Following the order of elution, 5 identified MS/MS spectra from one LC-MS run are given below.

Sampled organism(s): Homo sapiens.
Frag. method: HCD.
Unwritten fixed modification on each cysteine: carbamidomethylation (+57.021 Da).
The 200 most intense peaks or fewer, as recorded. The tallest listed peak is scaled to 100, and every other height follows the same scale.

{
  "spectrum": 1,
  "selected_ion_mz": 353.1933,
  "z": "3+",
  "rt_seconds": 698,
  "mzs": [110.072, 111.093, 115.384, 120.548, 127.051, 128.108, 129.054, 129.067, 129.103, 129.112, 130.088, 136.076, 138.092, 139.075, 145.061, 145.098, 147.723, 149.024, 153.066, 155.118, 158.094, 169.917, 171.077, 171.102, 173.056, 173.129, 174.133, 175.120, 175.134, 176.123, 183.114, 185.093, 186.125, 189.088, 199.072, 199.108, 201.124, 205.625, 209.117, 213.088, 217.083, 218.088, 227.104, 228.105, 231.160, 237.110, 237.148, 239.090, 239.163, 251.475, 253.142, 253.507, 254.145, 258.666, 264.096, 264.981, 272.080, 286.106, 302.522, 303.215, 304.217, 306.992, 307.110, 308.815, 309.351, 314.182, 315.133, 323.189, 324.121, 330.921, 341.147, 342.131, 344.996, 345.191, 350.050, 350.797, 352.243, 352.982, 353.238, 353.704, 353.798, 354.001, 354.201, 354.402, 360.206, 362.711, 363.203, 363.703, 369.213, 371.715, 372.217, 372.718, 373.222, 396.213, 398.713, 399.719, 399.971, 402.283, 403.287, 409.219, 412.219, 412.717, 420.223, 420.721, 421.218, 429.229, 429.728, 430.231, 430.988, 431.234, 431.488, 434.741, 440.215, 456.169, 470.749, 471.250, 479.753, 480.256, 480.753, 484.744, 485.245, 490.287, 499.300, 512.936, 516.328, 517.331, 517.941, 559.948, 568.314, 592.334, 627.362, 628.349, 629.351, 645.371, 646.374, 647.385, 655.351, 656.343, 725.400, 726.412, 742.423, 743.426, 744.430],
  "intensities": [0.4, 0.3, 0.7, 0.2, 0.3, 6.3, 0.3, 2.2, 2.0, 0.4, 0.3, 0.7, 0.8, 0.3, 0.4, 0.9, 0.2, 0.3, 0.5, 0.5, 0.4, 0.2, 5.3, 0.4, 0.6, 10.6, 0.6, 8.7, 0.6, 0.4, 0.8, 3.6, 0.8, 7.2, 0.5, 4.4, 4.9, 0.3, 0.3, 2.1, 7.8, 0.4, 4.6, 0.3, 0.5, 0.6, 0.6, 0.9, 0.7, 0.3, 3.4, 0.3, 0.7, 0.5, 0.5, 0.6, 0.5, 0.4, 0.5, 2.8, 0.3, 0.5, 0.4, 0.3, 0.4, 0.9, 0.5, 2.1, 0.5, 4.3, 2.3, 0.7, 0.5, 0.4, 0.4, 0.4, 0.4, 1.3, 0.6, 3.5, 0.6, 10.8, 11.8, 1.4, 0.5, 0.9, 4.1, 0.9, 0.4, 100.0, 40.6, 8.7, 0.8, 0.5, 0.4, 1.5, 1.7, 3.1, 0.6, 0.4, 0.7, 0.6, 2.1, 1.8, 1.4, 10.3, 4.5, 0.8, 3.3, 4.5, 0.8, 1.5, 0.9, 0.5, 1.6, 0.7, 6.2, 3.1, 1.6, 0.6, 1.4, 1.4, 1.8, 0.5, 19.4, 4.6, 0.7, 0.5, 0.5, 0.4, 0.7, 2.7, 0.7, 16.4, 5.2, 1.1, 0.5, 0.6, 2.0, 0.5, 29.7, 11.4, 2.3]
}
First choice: VTDPENVKR, 99%
Molecular formula: C44H76N14O16 | Calculated monoisotopic mass: 1056.5564 Da | Precursor mass error: +1.6 ppm | Backbone bonds with an ion: 8 of 8 | Protein's organism: Homo sapiens | Precursor neutral mass: 1056.558 Da
Peak annotations:
175.120,y1 +R
303.215,y2 +K
402.283,y3 +V
516.328,y4 +N
258.666,y4^2+
645.371,y5 +E
323.189,y5^2+
742.423,y6 +P
371.715,y6^2+
429.229,y7^2+ +D
479.753,y8^2+ +T
201.124,b2 +VT
158.094,y1-NH3
499.300,y4-NH3
627.362,y5-H2O
628.349,y5-NH3
314.182,y5-H2O^2+
725.400,y6-NH3
362.711,y6-H2O^2+
363.203,y6-NH3^2+
420.223,y7-H2O^2+
470.749,y8-H2O^2+
183.114,b2-H2O
173.129,a2
185.093,internal DP-CO
189.088,internal TD-CO
199.072,internal TD-H2O
199.108,internal PE-CO
213.088,internal DP
217.083,internal TD
227.104,internal PE
324.121,internal DPE-H2O
341.147,internal PEN
342.131,internal DPE
440.215,internal PENV
568.314,internal PENVK
174.133,a2 13C
176.123,y1 13C
218.088,internal TD 13C
228.105,internal PE 13C
304.217,y2 13C
363.703,y6-NH3^2+ 13C
372.217,y6^2+ 13C
372.718,y6^2+ 13C2
373.222,y6^2+ 13C3
403.287,y3 13C
420.721,y7-H2O^2+ 13C
429.728,y7^2+ 13C
430.231,y7^2+ 13C2
471.250,y8-H2O^2+ 13C
480.256,y8^2+ 13C
480.753,y8^2+ 13C2
517.331,y4 13C
629.351,y5-NH3 13C
646.374,y5 13C
743.426,y6 13C
744.430,y6 13C2

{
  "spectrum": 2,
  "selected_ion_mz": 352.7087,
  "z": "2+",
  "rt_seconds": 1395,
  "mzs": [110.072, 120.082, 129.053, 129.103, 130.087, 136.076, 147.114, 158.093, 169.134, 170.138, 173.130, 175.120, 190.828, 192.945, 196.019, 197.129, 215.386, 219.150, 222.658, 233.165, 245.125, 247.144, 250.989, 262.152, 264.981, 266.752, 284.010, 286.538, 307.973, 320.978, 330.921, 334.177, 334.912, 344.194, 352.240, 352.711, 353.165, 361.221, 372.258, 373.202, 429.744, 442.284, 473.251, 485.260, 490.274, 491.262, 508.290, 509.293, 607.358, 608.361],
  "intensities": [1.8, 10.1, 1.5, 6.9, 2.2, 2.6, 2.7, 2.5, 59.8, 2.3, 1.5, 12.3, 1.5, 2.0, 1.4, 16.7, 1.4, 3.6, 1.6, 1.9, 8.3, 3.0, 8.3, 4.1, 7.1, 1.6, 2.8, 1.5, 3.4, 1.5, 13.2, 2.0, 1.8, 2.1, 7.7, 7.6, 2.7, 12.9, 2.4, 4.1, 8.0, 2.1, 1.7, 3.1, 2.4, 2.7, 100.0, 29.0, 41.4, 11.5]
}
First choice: PVFVSR, 99%
Molecular formula: C33H53N9O8 | Calculated monoisotopic mass: 703.4017 Da | Precursor mass error: +1.6 ppm | Backbone bonds with an ion: 5 of 5 | Precursor neutral mass: 703.403 Da
Peak annotations:
175.120,y1 +R
262.152,y2 +S
361.221,y3 +V
508.290,y4 +F
607.358,y5 +V
197.129,b2 +PV
158.093,y1-NH3
245.125,y2-NH3
490.274,y4-H2O
491.262,y4-NH3
169.134,a2
352.711,prec^2+
219.150,internal VF-CO
247.144,internal VF
334.177,internal FVS
120.082,F immonium
170.138,a2 13C
509.293,y4 13C
608.361,y5 13C

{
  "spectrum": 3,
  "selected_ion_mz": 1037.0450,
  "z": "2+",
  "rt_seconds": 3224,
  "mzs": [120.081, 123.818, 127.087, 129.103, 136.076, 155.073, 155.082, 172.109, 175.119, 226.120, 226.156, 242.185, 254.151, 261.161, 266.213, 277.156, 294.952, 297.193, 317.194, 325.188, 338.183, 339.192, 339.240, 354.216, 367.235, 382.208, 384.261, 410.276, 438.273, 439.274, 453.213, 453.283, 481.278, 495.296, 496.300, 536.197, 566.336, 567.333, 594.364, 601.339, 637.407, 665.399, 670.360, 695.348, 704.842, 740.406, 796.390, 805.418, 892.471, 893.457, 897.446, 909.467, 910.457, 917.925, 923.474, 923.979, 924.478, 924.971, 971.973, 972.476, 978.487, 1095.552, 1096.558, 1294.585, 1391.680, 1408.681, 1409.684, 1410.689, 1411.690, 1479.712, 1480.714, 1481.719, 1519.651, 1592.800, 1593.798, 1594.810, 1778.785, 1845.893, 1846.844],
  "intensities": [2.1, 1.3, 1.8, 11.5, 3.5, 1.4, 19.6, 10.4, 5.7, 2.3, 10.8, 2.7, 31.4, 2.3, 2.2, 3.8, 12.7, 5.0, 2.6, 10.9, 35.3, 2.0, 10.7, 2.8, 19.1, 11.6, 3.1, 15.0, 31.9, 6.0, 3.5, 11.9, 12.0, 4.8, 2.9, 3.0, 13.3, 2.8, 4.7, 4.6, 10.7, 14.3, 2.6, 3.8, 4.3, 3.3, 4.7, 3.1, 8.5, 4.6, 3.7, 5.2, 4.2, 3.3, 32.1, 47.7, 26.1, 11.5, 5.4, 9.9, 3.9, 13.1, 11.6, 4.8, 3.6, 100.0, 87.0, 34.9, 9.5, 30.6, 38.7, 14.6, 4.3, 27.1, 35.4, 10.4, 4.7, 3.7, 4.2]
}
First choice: AGVPGVLAPTDWLTLEDYR, 99%
Molecular formula: C95H145N23O29 | Calculated monoisotopic mass: 2072.0579 Da | Precursor mass error: +8.5 ppm | Backbone bonds with an ion: 12 of 18 | Protein's organism: Homo sapiens | Precursor neutral mass: 2072.075 Da
Peak annotations:
175.119,y1 +R
338.183,y2 +Y
453.213,y3 +D
796.390,y6 +TLE
909.467,y7 +L
1095.552,y8 +W
1408.681,y11 +PTD
704.842,y11^2+
1479.712,y12 +A
1592.800,y13 +L
923.474,y16^2+ +PGV
325.188,b4
382.208,b5 +G
481.278,b6 +V
594.364,b7 +L
665.399,b8 +A
1294.585,y10-NH3
297.193,a4
354.216,a5
453.283,a6
637.407,a8
127.087,internal PG-CO
155.082,internal PG
254.151,internal GVP
367.235,internal PGVL
438.273,internal PGVLA
136.076,Y immonium
439.274,internal PGVLA 13C
923.979,y16^2+ 13C
924.478,y16^2+ 13C2
1096.558,y8 13C
1409.684,y11 13C
1410.689,y11 13C2
1411.690,y11 13C3
1480.714,y12 13C
1481.719,y12 13C2
1593.798,y13 13C
1594.810,y13 13C2

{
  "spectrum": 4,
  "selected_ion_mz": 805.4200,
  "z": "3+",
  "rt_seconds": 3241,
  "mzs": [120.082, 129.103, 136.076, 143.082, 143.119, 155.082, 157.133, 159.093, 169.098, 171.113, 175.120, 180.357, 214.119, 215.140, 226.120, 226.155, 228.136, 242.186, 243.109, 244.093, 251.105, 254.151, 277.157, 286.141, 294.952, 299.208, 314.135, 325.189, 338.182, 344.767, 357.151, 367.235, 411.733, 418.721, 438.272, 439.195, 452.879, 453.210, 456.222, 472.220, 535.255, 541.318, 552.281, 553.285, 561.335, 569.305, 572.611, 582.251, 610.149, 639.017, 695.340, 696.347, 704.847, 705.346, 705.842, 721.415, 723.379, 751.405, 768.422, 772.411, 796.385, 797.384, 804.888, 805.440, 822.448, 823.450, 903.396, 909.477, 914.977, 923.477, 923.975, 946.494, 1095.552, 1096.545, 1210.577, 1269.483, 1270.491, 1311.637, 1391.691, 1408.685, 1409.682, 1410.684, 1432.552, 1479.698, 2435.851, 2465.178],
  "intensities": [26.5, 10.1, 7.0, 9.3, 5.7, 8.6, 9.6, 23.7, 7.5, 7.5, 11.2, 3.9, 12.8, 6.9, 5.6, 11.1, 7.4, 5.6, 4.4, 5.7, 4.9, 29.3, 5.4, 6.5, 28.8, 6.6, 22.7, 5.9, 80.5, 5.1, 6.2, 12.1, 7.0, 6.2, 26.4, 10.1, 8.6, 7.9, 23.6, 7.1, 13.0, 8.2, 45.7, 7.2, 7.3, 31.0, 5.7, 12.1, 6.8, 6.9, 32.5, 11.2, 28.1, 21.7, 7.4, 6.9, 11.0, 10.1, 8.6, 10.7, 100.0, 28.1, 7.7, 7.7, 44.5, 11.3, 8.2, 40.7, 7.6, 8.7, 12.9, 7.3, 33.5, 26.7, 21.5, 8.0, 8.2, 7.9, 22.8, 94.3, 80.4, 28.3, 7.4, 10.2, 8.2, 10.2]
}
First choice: INNAGVPGVLAPTDWLTLEDYR, 99%
Molecular formula: C109H168N28O34 | Calculated monoisotopic mass: 2413.2278 Da | Precursor mass error: +4.3 ppm | Backbone bonds with an ion: 15 of 21 | Protein's organism: Homo sapiens | Precursor neutral mass: 2413.238 Da
Peak annotations:
175.120,y1 +R
338.182,y2 +Y
582.251,y4 +ED
695.340,y5 +L
796.385,y6 +T
909.477,y7 +L
1095.552,y8 +W
1210.577,y9 +D
1311.637,y10 +T
1408.685,y11 +P
704.847,y11^2+
1479.698,y12 +A
923.477,y16^2+
228.136,b2 +IN
569.305,b6
723.379,b8 +PG
822.448,b9 +V
914.977,y16-NH3^2+
552.281,b6-NH3
155.082,internal PG
169.098,internal AP
215.140,internal LT
243.109,internal NAG
254.151,internal GVP
314.135,internal PTD
325.189,internal AGVP
357.151,internal NNAG
367.235,internal PGVL
438.272,internal PGVLA
136.076,Y immonium
159.093,W immonium
553.285,b6-NH3 13C
696.347,y5 13C
705.346,y11^2+ 13C
705.842,y11^2+ 13C2
797.384,y6 13C
823.450,b9 13C
923.975,y16^2+ 13C
1409.682,y11 13C
1410.684,y11 13C2

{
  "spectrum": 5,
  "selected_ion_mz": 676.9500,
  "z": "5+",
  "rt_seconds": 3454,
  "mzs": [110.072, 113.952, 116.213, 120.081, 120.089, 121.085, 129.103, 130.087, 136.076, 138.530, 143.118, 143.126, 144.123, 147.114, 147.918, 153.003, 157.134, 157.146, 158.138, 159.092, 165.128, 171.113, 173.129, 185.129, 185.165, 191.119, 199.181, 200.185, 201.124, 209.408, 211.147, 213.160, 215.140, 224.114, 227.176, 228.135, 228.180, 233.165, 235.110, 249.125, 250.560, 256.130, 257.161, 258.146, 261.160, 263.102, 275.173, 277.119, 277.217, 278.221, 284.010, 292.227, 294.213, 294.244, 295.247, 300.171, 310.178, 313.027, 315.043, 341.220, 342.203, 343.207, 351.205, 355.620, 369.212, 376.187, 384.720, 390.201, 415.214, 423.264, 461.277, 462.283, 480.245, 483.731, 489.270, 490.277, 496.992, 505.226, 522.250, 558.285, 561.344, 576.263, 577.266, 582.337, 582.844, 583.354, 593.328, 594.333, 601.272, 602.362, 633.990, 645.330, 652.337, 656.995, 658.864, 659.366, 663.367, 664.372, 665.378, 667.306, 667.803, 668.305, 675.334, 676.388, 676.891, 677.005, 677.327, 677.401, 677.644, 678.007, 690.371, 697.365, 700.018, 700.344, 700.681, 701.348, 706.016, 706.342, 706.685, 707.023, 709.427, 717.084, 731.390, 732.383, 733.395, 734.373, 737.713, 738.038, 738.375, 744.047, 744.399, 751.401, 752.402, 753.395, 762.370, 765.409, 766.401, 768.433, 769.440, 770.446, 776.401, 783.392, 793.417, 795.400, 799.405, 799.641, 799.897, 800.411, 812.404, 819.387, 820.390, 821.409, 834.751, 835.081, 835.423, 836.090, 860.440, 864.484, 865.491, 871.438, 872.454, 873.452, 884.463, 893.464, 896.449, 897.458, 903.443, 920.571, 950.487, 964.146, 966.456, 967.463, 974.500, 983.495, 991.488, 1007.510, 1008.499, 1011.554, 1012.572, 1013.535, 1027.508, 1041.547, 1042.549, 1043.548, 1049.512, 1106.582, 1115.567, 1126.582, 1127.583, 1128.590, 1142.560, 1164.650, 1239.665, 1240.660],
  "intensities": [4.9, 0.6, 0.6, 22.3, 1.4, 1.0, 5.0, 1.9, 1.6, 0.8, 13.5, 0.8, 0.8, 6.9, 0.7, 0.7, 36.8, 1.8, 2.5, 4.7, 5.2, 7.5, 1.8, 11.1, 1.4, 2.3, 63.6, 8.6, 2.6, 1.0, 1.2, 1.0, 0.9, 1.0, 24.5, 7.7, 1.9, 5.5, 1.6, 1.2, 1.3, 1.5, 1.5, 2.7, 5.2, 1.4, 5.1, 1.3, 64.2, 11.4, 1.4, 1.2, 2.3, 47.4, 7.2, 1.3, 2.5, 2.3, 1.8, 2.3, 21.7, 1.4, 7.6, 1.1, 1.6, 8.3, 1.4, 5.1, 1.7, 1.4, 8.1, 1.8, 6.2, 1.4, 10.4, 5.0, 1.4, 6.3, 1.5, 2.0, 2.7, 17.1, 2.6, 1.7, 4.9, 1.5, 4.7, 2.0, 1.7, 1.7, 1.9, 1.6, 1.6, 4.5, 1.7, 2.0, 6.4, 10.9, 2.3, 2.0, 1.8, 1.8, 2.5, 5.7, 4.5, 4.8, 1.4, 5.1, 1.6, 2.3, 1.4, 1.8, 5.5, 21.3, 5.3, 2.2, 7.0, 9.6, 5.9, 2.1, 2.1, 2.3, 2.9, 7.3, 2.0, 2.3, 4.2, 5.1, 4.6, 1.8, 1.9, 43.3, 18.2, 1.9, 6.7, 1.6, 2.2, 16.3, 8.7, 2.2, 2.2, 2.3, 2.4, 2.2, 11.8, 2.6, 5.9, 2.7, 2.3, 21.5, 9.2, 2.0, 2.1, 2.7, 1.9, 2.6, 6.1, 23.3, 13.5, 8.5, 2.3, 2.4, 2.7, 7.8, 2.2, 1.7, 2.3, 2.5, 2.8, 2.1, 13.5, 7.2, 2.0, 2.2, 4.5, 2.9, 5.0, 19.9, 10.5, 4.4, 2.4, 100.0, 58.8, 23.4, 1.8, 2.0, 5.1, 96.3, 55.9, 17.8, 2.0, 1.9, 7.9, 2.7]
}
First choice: PDSRAIMYEETTYSKKKIIDFLSALEGFK, 90%
Molecular formula: C154H242N36O47S | Calculated monoisotopic mass: 3379.7374 Da | Precursor mass error: -7.0 ppm | Backbone bonds with an ion: 10 of 28 | Protein's organism: Homo sapiens | Precursor neutral mass: 3379.714 Da
Peak annotations:
147.114,y1 +K
351.205,y3 +GF
480.245,y4 +E
593.328,y5 +L
664.372,y6 +A
751.401,y7 +S
864.484,y8 +L
1011.554,y9 +F
1126.582,y10 +D
1239.665,y11 +I
129.103,y1-H2O
130.087,y1-NH3
733.395,y7-H2O
734.373,y7-NH3
1127.583,prec^3+
342.203,internal IID
376.187,internal IDF
489.270,internal IIDF
120.081,F immonium
136.076,Y immonium
121.085,F immonium 13C
343.207,internal IID 13C
490.277,internal IIDF 13C
594.333,y5 13C
665.378,y6 13C
752.402,y7 13C
865.491,y8 13C
1240.660,y11 13C